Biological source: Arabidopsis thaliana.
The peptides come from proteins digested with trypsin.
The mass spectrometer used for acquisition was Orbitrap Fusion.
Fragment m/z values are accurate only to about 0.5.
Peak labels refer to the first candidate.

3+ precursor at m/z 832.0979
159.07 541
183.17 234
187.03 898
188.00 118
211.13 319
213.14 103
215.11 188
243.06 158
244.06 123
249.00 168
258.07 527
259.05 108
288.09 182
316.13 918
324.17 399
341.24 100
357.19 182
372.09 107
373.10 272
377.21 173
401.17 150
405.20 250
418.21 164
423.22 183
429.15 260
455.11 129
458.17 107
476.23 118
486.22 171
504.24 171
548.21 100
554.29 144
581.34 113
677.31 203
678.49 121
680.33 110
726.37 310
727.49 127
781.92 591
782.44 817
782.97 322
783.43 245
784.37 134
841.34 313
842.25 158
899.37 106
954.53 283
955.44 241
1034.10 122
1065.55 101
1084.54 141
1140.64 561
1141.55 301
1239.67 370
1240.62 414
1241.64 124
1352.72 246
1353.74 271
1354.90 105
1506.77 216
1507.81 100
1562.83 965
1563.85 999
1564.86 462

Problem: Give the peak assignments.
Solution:
  341.24 y3 +GHK
  455.11 y4 +N
  554.29 y5 +V
  726.37 y7 +GD
  841.34 y8 +D
  954.53 y9 +L
  1140.64 y10 +E[Carbamidomethyl]
  1239.67 y11 +V
  1352.72 y12 +L
  1562.83 y14 +PI
  781.92 y14(2+)
  187.03 b2 +GE
  316.13 b3 +E
  429.15 b4 +L
  677.31 b6 +FT
  324.17 y3-NH3
  159.07 a2
  288.09 a3
  401.17 a4
  548.21 a5
  727.49 y7 iso1
  842.25 y8 iso1
  1141.55 y10 iso1
  1563.85 y14 iso1

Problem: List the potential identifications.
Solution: GEELFTGVVPILVE[Carbamidomethyl]LDGDVNGHK (very likely)

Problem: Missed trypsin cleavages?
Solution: No missed sites.

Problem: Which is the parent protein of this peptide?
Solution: Green fluorescent protein (GFP, P42212, Aequorea victoria), residues 4 to 26.

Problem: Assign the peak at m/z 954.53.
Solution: m/z 954.53 is identified as y9, representing the last 9 residues (LDGDVNGHK), charge 1+.